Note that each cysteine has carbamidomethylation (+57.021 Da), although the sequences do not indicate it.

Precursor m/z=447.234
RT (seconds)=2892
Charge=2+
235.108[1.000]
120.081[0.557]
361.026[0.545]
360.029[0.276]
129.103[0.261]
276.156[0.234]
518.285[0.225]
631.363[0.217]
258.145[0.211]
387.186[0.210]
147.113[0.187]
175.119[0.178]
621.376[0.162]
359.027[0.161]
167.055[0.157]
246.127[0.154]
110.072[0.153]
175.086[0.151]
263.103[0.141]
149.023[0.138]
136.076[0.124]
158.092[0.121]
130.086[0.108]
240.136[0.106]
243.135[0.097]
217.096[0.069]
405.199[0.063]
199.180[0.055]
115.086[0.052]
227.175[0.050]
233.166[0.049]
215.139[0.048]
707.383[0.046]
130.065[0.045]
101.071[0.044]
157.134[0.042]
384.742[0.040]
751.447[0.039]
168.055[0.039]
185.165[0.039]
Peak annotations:
147.113,y1 +K
276.156,y2 +E
405.199,y3 +E
518.285,y4 +L
631.363,y5 +L
263.103,b2 +DF
129.103,y1-H2O
130.086,y1-NH3
258.145,y2-H2O
387.186,y3-H2O
235.108,a2
199.180,int. LL-CO
215.139,int. LE-CO
227.175,int. LL
243.135,int. LE
120.081,Imm-F
Candidate sequences: {"DFLLEEK": "99%"}
Modifications: none
Molecular formula: C41H64N8O14
Calculated monoisotopic mass: 892.4542 Da
Matched intensity: 56%
Bonds covered: 5 of 6
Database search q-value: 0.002
Species: Homo sapiens

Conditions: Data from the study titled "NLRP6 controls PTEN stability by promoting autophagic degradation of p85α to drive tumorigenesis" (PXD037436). Sample: Homo sapiens. Anti-Flag immunoprecipitation of Flag-p85α from transfected cell lysates; 6% SDS-PAGE, in-gel reduction, alkylation and trypsin digestion; nanoLC (Ultimate 3000) Q Exactive, positive mode, DDA top20 HCD. Sample conditions: treatment: Flag-p85α plasmid transfection; extract: anti-Flag immunoprecipitation, SDS-PAGE in-gel digest. The proteins were cleaved with trypsin. MS2 spectra: HCD, acquired on Q Exactive.